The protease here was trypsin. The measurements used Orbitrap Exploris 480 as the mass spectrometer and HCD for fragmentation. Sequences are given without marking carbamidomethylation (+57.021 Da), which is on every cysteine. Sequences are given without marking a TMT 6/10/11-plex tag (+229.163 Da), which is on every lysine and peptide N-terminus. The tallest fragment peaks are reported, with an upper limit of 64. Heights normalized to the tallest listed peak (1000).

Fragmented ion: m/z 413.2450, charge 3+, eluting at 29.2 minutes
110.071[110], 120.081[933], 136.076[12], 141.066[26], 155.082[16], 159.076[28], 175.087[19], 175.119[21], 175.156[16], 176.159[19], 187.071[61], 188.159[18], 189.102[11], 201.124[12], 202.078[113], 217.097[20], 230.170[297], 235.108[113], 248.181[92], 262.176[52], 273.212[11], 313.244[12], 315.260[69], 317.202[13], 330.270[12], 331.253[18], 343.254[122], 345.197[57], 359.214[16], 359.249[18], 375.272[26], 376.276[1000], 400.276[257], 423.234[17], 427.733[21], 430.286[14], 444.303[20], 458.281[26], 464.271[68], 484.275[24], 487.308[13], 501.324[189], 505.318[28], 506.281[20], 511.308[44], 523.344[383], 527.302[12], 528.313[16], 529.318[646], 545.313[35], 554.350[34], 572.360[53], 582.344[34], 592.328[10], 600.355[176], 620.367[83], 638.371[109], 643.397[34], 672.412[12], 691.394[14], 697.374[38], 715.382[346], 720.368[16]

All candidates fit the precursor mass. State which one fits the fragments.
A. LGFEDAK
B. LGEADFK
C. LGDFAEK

Answer: B
Matched b and y ions: 4 for A, 9 for B and 4 for C.

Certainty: 0.99
Marked peaks: 376.28 = y1, 120.08 = imm F, 529.32 = b3, 523.34 = y2, 715.38 = b5, 230.17 = tag ion, 400.28 = b2, 501.32 = a3, 600.36 = b4, 343.25 = b1, 638.37 = y3, 620.37 = y3-H2O, 315.26 = a1, 187.07 = GE internal, 572.36 = a4, 262.18 = y2++, 511.31 = b3-H2O, 697.37 = b5-H2O, 582.34 = b4-H2O, 159.08 = GE-CO internal, 359.25 = y1-NH3, 691.39 = y4-H2O